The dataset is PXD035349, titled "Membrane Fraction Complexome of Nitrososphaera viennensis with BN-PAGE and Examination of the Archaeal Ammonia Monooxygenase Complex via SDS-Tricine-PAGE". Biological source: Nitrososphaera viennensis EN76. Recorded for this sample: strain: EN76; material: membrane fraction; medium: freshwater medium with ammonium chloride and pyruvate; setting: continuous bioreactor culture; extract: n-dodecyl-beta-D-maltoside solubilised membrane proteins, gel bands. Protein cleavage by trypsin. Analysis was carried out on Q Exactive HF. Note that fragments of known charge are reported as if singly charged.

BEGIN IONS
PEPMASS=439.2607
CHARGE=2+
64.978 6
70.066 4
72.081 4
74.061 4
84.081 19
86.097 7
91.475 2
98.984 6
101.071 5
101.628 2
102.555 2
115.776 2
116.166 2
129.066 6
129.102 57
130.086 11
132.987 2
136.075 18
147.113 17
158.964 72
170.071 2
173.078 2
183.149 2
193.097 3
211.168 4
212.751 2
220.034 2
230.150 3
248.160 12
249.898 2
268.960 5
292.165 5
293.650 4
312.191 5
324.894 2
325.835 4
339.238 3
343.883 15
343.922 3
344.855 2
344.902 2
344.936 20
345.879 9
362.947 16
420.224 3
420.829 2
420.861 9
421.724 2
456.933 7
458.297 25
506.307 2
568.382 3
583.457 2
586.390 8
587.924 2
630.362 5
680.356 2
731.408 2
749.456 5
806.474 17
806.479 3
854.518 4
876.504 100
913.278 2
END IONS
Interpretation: AGYKPITK
Conf.: high
Next best: -
Chemical formula: C41H68N10O11; Matched intensity: 39%; Cleavages seen: 6 of 7; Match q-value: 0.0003; Source protein: Large ribosomal subunit protein uL30 (rpl30p, A0A060HK13); Protein positions: 79-86; Protein's organism: Nitrososphaera viennensis; Neutral mass: 876.507 Da; Residues the ladder does not order: P5-I6
Labelled peaks: Imm-P (70.066); Imm-T (74.061); Imm-K-NH3 (84.081); Imm-L/I (86.097); a2 (101.071); b2 (129.066); y1-H2O (129.102); y1-NH3 (130.086); Imm-Y (136.075); y1 (147.113); y2-H2O (230.150); y2 (248.160); internal PIT (312.191); internal KPI (339.238); b4 (420.224); y4 (458.297); y5-H2O (568.382); y5 (586.390); b6 (630.362); b7 (731.408); y6 (749.456); y7 (806.479)